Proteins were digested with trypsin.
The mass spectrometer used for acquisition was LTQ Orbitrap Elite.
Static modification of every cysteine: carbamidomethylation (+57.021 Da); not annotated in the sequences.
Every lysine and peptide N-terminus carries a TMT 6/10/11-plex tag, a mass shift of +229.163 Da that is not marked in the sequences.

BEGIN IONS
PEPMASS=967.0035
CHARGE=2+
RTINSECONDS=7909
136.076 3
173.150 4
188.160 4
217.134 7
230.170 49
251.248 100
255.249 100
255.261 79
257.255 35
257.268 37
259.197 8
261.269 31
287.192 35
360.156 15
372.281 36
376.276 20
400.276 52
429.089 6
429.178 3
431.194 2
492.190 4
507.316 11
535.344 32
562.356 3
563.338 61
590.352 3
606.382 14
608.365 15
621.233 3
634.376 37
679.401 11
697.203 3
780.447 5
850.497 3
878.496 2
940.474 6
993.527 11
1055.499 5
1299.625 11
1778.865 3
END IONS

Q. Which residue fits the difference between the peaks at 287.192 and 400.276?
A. It works out to 113.084, which fits leucine or isoleucine (L/I) (residue mass 113.084).

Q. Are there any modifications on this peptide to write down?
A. None to report.

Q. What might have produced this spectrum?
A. GLYAPFDCTATMK (near certain, 99%)

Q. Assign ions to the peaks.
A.
136.08 imm(Y)
230.17 cleaved tag
259.20 a1
287.19 b1
360.16 internal PFD
372.28 a2
376.28 y1
400.28 b2
431.19 internal APFD
507.32 y2
535.34 a3
563.34 b3
590.35 y3-H2O
606.38 a4
608.37 y3
621.23 internal PFDCT
634.38 b4
679.40 y4
780.45 y5
850.50 a6
878.50 b6
940.47 y6
993.53 b7
1055.50 y7
1299.63 y9

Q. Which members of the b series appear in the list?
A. b1, b2, b3, b4, b6 and b7.

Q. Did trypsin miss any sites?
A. No site was missed.

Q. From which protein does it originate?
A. Pyruvate carboxylase (A0A3Q2FYH2), residues 844 to 856; the same sequence is also encoded elsewhere (other genes: 1).

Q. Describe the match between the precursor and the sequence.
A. The m/z calculates to 967.0018, so the error is +1.7 ppm.